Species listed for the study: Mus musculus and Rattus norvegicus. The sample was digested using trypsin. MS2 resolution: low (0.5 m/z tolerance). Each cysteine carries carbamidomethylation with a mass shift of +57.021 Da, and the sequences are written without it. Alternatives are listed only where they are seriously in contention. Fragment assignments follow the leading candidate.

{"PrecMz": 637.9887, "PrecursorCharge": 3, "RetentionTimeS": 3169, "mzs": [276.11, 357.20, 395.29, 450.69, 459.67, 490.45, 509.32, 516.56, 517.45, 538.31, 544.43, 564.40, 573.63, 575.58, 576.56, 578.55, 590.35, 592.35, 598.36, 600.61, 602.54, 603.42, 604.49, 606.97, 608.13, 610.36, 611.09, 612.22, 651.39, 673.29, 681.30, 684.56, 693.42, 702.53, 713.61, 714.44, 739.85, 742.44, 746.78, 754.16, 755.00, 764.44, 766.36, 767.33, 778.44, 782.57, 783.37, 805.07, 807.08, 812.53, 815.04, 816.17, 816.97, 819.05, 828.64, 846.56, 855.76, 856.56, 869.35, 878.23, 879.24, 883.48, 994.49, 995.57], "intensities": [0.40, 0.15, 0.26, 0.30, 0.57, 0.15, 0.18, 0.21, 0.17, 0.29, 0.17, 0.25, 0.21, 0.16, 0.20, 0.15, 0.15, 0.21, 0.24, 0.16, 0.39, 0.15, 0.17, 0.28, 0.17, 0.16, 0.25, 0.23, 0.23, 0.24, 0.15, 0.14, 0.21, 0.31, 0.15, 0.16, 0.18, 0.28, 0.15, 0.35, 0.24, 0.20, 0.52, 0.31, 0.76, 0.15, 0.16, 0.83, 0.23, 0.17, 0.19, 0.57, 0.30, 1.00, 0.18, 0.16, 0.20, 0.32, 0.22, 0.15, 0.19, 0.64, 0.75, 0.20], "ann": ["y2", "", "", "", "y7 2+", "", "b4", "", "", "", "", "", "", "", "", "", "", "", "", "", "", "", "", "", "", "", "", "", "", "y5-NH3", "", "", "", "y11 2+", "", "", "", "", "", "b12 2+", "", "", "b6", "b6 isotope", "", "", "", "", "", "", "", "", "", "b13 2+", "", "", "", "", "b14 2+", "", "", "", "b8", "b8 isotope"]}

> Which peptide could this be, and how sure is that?
(pyro)-QQLREQLDEVERETR
ID confidence: 0.99
Alternatives: none in contention

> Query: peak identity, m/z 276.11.
m/z 276.11 is due to y2, that is, the last 2 residues (TR), charge 1+.